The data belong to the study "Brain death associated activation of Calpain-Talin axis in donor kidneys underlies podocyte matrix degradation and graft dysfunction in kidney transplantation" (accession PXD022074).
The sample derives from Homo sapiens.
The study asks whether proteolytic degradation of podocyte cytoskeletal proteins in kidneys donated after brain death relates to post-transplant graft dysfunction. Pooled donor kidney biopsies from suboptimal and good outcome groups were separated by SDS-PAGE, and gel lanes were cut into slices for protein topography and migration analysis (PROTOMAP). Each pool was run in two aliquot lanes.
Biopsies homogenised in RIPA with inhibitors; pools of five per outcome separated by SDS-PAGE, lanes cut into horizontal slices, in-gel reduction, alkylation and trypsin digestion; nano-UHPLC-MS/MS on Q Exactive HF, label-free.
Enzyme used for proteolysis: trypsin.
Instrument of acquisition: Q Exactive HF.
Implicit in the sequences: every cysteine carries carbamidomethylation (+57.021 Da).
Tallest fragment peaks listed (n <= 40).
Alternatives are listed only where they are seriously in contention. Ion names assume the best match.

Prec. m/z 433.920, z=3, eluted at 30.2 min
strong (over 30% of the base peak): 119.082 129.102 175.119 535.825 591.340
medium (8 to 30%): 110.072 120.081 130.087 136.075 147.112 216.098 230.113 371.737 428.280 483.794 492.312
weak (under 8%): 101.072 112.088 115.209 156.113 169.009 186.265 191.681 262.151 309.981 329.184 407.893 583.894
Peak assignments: y1 +R (175.119) | y6 2+ (371.737) | y7 2+ +L (428.280) | y8 2+ +Q (492.312) | y9 2+ +S (535.825) | b2 +TQ (230.113) | y8-NH3 2+ (483.794) | y10-NH3 2+ (591.340) | QS internal (216.098) | SQL internal (329.184) | Imm-Q (101.072) | Imm-R-NH3 (112.088)
Best match: TQSQLAVQIRR
How sure: 99%
Next best: none in contention
Calculated monoisotopic mass: 1298.7419 Da
Bond coverage: 5 of 10
Measured neutral mass: 1298.738 Da
Order taken from the database: T1-Q2, A6-R10